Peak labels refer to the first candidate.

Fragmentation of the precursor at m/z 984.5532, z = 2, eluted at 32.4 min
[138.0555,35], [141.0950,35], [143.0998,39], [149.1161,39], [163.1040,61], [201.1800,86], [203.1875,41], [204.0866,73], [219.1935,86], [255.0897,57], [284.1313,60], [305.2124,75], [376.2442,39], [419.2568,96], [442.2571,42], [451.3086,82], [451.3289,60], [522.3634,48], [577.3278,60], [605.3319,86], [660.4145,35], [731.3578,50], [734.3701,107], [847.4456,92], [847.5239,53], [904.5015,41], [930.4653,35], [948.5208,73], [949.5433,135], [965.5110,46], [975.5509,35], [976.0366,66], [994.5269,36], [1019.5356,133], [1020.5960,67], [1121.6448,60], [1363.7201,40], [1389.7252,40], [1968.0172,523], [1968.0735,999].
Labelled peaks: 305.2124 is intact tag, 419.2568 is b1, 522.3634 is y2, 605.3319 is b2, 734.3701 is b3, 847.4456 is b4, 948.5208 is b5, 949.5433 is y6, 975.5509 is precursor-18^2, 976.0366 is precursor-17^2, 1019.5356 is b6, 1020.5960 is y7, 1121.6448 is y8, 1389.7252 is b9, 1968.0735 is precursor
Candidate sequences:
1. (itraq8)-NWELTAPWSGAK(itraq8), 0.99
PTMs: an iTRAQ 8-plex tag on the N-terminus and an iTRAQ 8-plex tag on K12
Precursor mass error: +9.8 ppm
Intensity explained: 55%
Neutral mass: 1967.092 Da
Residues whose order the peaks leave open: P7-S9, A11-K12

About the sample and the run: This one is from Arachis hypogaea. Experimental condition: run type: fraction series; material: shell; extract: high-pH reversed-phase peptide fraction; itraq channels: mixed treatment conditions. The proteins underwent trypsin digestion. Spectra were acquired on TripleTOF 5600.